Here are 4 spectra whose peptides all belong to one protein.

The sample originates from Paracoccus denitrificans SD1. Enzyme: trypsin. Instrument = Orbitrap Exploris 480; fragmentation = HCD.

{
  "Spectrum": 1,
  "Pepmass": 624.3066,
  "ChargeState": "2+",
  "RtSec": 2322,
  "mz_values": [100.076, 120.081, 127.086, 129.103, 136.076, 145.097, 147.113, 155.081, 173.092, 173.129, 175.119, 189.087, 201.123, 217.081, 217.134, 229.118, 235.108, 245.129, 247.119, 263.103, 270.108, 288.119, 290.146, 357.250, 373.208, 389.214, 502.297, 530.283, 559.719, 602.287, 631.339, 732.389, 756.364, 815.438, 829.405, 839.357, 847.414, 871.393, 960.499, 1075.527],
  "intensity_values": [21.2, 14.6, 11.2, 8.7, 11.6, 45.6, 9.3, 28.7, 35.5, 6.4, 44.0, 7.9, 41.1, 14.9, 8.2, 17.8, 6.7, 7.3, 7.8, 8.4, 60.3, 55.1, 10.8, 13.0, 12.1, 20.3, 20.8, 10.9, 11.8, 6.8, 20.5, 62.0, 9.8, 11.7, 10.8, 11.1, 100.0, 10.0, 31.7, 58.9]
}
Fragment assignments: 175.119 y1, 290.146 y2, 389.214 y3, 502.297 y4, 631.339 y5, 732.389 y6, 847.414 y7, 960.499 y8, 1075.527 y9, 173.092 b2, 288.119 b3, 829.405 y7-H2O, 155.081 b2-H2O, 270.108 b3-H2O, 145.097 a2, 189.087 internal-TD-CO, 201.123 internal-DL-CO, 217.081 internal-TD, 229.118 internal-DL
Possible peptides:
1) ATDLDTEIVDR (99%)

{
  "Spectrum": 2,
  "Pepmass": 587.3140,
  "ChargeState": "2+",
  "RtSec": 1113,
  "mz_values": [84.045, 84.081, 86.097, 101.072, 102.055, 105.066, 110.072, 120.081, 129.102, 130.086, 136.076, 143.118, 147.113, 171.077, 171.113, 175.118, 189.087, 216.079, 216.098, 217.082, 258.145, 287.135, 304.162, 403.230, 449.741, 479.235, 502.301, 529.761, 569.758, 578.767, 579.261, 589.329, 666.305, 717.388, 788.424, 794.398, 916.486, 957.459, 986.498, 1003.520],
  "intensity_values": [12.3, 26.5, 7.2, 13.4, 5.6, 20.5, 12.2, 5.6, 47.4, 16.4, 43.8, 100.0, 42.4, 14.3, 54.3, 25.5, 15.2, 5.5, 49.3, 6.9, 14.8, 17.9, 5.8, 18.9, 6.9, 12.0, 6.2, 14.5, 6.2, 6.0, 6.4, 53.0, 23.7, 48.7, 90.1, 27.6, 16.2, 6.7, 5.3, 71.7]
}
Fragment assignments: 175.118 y1, 304.162 y2, 403.230 y3, 502.301 y4, 589.329 y5, 717.388 y6, 788.424 y7, 916.486 y8, 1003.520 y9, 171.113 b2, 258.145 b3, 287.135 y2-NH3, 449.741 y8-H2O^2, 986.498 y9-NH3, 143.118 a2, 216.098 internal-SQ, 84.045 imm E-H2O, 101.072 imm Q, 102.055 imm E
Possible peptides:
1) AVSQAQSVVER (99%)

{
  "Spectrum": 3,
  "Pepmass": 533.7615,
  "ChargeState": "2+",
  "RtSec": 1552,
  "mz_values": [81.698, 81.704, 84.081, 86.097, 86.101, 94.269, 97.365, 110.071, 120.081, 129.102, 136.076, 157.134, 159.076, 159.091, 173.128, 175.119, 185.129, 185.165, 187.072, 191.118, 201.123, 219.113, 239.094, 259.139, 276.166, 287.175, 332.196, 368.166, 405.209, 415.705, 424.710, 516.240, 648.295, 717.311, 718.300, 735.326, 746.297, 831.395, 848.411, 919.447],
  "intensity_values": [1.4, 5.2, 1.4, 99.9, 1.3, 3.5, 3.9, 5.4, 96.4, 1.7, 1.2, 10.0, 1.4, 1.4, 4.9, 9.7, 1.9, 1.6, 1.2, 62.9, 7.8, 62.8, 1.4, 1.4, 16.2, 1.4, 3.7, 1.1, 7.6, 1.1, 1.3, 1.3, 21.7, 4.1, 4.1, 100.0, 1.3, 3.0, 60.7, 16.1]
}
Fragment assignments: 175.119 y1, 276.166 y2, 405.209 y3, 648.295 y5, 735.326 y6, 368.166 y6^2, 848.411 y7, 424.710 y7^2, 919.447 y8, 219.113 b2, 332.196 b3, 259.139 y2-NH3, 717.311 y6-H2O, 718.300 y6-NH3, 415.705 y7-H2O^2, 516.240 b5-NH3, 191.118 a2, 157.134 internal-AI-CO, 173.128 internal-IS-CO, 185.129 internal-AI, 201.123 internal-IS, 86.097 imm L/I, 120.081 imm F
Possible peptides:
1) FAISNEETR (99%)

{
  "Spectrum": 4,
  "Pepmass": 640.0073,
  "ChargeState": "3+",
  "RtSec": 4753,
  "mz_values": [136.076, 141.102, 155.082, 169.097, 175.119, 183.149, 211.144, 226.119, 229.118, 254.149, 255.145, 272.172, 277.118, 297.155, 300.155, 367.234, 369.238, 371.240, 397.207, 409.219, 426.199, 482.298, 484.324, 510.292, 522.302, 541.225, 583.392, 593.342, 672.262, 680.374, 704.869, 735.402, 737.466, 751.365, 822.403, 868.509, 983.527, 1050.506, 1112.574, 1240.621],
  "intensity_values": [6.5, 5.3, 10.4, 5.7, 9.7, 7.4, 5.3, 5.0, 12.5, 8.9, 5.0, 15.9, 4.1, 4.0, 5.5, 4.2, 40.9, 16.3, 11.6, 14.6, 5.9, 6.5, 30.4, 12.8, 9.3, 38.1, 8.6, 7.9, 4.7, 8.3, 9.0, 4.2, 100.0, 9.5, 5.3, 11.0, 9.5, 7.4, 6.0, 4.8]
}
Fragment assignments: 175.119 y1, 272.172 y2, 371.240 y3, 484.324 y4, 583.392 y5, 737.466 y7, 369.238 y7^2, 868.509 y8, 983.527 y9, 1112.574 y10, 1240.621 y12, 704.869 y14^2, 229.118 b2, 300.155 b3, 397.207 b4, 510.292 b5, 735.402 b8, 1050.506 b11, 255.145 y2-NH3, 482.298 a5, 141.102 internal-AP-CO, 155.082 internal-PG, 169.097 internal-AP, 183.149 internal-PL-CO, 211.144 internal-PL, 226.119 internal-PAG, 254.149 internal-PGV, 297.155 internal-PAGA, 367.234 internal-PGVI, 426.199 internal-PAGAE, 541.225 internal-PAGAED
Possible peptides:
1) IDAPLPAGAEDMPGVIVPR (99%)

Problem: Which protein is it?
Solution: Beta sliding clamp (Pden_2834, A1B5X4).

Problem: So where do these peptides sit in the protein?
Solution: AVSQAQSVVER (13-23), ATDLDTEIVDR (46-56), FAISNEETR (145-153), IDAPLPAGAEDMPGVIVPR (185-203).

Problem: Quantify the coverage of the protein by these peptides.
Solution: Of the 372 residues in the protein, the peptides cover 50, or 13%.